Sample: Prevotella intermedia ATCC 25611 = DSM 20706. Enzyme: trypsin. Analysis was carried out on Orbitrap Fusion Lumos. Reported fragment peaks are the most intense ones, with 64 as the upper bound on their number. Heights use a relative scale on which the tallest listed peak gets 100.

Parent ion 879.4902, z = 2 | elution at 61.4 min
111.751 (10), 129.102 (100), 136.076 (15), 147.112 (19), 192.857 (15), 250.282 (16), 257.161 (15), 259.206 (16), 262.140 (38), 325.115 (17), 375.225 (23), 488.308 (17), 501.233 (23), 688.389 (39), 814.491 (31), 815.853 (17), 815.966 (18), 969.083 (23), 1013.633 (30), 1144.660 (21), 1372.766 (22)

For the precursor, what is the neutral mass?
Take the m/z, subtract 1.00728, multiply what remains by 2, and you get 1756.966 Da.

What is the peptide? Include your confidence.
GAKEDLMILVAELIDK
Confidence: confident

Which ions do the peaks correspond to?
mz,ion
129.10,y1-H2O
147.11,y1
257.16,b3
262.14,y2
375.23,y3
488.31,y4
501.23,b5
688.39,y6
1013.63,y9
1144.66,y10
1372.77,y12